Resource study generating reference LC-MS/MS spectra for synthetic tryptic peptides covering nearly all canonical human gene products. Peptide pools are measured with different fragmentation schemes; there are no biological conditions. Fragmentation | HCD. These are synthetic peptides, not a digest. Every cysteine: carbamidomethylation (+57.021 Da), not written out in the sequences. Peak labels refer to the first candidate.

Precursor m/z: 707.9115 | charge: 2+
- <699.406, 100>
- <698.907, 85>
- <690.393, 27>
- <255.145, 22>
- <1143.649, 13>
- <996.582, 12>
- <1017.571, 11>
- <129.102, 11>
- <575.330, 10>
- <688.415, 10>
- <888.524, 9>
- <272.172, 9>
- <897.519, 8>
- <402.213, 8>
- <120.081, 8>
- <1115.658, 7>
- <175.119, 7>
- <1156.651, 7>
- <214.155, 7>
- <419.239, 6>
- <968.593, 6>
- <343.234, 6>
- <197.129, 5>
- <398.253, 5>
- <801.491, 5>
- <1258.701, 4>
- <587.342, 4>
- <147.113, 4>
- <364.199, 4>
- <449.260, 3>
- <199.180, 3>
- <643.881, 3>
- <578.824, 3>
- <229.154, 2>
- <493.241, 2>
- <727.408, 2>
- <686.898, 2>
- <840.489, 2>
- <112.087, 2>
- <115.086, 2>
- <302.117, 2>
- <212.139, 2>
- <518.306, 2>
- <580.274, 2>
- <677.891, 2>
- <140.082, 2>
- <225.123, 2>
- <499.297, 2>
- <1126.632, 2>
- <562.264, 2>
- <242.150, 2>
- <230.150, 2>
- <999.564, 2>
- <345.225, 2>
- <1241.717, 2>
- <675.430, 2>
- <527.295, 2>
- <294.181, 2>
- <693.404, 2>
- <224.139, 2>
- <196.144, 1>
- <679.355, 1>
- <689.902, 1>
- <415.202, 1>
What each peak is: y1 at 175.119; y2 at 272.172; y3 at 419.239; y4 at 518.306; y5 at 575.330; y6 at 688.415; y7 at 801.491; y8 at 888.524; y9 at 1017.571; y10^2 at 587.342; y11^2 at 643.881; b2 at 242.150; b3 at 398.253; b4 at 527.295; b6 at 727.408; b7 at 840.489; b8 at 897.519; b8^2 at 449.260; b9 at 996.582; b10 at 1143.649; y2-NH3 at 255.145; y3-NH3 at 402.213; y9-H2O at 999.564; y10-NH3 at 1156.651; y10-NH3^2 at 578.824; b2-H2O at 224.139; b2-NH3 at 225.123; b10-NH3 at 1126.632; a2 at 214.155; a4 at 499.297; a9 at 968.593; a10 at 1115.658; parent-H2O^2 at 698.907; parent-NH3^2 at 699.406; immonium R-NH3 at 112.087; immonium F at 120.081
ID: QIRESILGVFPR, probability 99%
Mods: none
Calculated mass: 1413.8092 Da
Mass error: -0.6 ppm
Explained intensity: 80%
Cleavages seen: 11 of 11